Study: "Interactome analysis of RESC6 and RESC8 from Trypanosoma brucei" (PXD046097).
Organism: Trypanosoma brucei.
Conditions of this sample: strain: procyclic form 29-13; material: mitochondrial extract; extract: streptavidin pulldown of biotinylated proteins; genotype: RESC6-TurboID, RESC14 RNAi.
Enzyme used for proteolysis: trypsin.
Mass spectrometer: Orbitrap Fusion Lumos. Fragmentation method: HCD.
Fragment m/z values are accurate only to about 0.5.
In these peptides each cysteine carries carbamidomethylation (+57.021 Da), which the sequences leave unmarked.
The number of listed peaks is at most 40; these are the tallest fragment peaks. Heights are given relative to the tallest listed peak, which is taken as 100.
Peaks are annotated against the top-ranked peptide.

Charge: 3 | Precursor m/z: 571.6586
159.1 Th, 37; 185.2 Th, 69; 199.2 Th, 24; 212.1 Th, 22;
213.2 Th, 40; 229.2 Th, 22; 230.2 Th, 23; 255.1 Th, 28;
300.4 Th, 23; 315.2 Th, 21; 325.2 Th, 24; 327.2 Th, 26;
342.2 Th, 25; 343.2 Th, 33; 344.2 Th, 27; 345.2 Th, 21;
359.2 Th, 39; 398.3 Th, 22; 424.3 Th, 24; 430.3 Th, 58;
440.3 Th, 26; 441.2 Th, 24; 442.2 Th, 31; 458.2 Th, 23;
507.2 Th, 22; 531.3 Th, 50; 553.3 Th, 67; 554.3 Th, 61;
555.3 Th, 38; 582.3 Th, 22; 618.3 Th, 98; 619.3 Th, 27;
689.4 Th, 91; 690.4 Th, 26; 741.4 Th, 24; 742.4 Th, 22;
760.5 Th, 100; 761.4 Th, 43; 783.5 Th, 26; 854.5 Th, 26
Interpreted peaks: 359.2 -> y3; 430.3 -> y4; 531.3 -> y5; 618.3 -> y6; 689.4 -> y7; 760.5 -> y8; 213.2 -> b2; 442.2 -> b5; 783.5 -> b8; 854.5 -> b9; 255.1 -> y2-NH3; 342.2 -> y3-NH3; 424.3 -> b5-H2O; 185.2 -> a2; 619.3 -> y6 M+1; 690.4 -> y7 M+1; 761.4 -> y8 M+1
Possible sequences:
* IVGTAIIDAVAASTASPR - confident
Modifications: none | Theoretical neutral mass: 1711.9468 Da | Share of listed intensity explained: 55% | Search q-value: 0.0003 | Protein: Uncharacterized protein (Tb05.28F8.800, Q57W22) | Position in protein: 615-632 | Observed mass: 1711.954 Da | Residues the ladder does not order: I1-V2, G3-A5, I6-D8, S16-R18